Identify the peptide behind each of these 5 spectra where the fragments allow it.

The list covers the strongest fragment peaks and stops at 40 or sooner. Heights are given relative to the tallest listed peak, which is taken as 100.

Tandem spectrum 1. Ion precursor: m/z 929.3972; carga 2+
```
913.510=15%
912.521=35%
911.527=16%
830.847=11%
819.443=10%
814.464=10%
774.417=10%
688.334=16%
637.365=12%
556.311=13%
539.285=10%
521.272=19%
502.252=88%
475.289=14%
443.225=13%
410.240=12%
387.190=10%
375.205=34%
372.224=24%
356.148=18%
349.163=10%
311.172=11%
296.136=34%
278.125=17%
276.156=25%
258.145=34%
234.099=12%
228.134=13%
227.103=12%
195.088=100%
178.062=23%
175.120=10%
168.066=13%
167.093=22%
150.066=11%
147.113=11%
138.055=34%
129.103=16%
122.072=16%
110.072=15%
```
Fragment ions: 147.113 [y1+], 276.156 [y2+], 502.252 [y4+], 688.334 [y5+], 195.088 [b2+], 296.136 [b3+], 129.103 [y1-H2O+], 258.145 [y2-H2O+], 387.190 [y3-H2O+], 278.125 [b3-H2O+], 349.163 [b4-H2O+], 167.093 [a2+], 227.103 [internal-PE], 356.148 [internal-PEE], 110.072 [imm(H)]
Leading candidate: GHTASESDEQQWPEEK (prob. 0.90)
Formula: C77H112N22O32; Precursor mass error: -0.8 ppm; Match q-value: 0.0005

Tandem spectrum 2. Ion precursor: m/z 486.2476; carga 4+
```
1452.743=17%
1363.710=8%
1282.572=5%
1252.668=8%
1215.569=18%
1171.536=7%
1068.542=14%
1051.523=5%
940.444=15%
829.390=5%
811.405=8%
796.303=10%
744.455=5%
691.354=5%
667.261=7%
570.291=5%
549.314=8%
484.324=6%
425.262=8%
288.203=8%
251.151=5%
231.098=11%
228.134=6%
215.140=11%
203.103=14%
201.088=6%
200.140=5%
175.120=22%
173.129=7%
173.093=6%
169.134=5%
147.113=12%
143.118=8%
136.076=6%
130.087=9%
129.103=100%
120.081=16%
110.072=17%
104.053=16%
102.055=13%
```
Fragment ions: 175.120 [y1+], 288.203 [y2+], 425.262 [y3+], 811.405 [y6+], 940.444 [y7+], 1068.542 [y8+], 570.291 [y9++], 1252.668 [y10+], 691.354 [y11++], 1452.743 [y12+], 1051.523 [y8-NH3+], 1363.710 [y11-H2O+], 102.055 [imm(E)], 104.053 [imm(M)], 110.072 [imm(H)]
Leading candidate: MKTEAELAKEEQEHLR (prob. 0.99)
Formula: C81H136N24O29S; Precursor mass error: -0.7 ppm; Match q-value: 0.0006

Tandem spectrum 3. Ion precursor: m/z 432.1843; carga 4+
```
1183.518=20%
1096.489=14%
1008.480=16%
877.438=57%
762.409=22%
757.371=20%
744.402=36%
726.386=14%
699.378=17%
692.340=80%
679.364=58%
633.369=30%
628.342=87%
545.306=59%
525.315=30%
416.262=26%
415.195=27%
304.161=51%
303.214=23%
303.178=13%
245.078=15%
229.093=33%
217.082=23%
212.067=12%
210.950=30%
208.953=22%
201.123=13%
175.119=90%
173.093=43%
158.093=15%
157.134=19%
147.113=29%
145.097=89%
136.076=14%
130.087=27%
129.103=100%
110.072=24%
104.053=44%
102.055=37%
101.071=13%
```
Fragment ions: 147.113 [y1+], 303.214 [y2+], 633.369 [y5+], 762.409 [y6+], 877.438 [y7+], 1008.480 [y8+], 229.093 [b2+], 129.103 [y1-H2O+], 130.087 [y1-NH3+], 744.402 [y6-H2O+], 212.067 [b2-NH3+], 102.055 [imm(E)], 104.053 [imm(M)]
Leading candidate: NNMDENMDESDKRK (prob. 0.99)
Formula: C65H108N22O29S2; Precursor mass error: -0.8 ppm; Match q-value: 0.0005

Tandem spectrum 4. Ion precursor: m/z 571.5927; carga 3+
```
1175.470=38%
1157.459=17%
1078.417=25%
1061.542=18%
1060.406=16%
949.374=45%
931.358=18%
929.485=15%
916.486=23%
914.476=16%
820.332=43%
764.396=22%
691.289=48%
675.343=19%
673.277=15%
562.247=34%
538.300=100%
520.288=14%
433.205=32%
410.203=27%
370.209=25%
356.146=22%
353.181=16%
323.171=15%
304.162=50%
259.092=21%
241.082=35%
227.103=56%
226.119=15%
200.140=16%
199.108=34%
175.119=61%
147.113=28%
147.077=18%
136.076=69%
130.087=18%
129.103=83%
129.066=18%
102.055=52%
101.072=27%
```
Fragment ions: 175.119 [y1+], 304.162 [y2+], 433.205 [y3+], 562.247 [y4+], 691.289 [y5+], 820.332 [y6+], 949.374 [y7+], 1078.417 [y8+], 1175.470 [y9+], 370.209 [b4+], 538.300 [b6+], 764.396 [b8+], 673.277 [y5-H2O+], 931.358 [y7-H2O+], 1060.406 [y8-H2O+], 1157.459 [y9-H2O+], 199.108 [b2-NH3+], 353.181 [b4-NH3+], 520.288 [b6-H2O+], 227.103 [internal-PE], 241.082 [internal-EE-H2O], 259.092 [internal-EE], 323.171 [internal-GPPA], 356.146 [internal-PEE], 102.055 [imm(E)]
Leading candidate: KSGPPAPEEEEEEER (prob. 0.99)
Formula: C70H109N19O31; Precursor mass error: +1.5 ppm; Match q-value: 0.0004

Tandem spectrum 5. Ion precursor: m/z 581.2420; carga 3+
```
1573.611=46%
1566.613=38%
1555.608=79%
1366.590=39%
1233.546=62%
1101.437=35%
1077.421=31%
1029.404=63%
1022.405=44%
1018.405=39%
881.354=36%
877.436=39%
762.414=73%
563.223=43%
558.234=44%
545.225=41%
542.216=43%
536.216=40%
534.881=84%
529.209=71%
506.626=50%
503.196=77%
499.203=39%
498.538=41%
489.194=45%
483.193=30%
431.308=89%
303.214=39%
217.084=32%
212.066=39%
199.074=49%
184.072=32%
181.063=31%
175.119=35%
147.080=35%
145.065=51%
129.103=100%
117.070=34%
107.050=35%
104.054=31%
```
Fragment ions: 303.214 [y2+], 431.308 [y3+], 762.414 [y6+], 877.436 [y7+], 1366.590 [y11+], 129.103 [y1-H2O+], 1233.546 [y10-H2O+], 212.066 [b2-NH3+], 104.054 [imm(M)]
Leading candidate: NNM[Oxidation]DENMDESDKRK (prob. 0.80); or NNMDENM[Oxidation]DESDKRK (prob. 0.10)
Positional isomers that this scan does not fully resolve.

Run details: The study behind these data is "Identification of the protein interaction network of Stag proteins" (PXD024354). Organism(s): Homo sapiens. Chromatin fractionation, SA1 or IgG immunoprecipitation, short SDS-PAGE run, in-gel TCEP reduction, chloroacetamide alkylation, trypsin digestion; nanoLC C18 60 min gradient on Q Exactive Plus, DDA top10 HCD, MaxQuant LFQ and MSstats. Enzyme used for proteolysis: trypsin. Charge deconvolution was applied to those fragments whose charge was readable.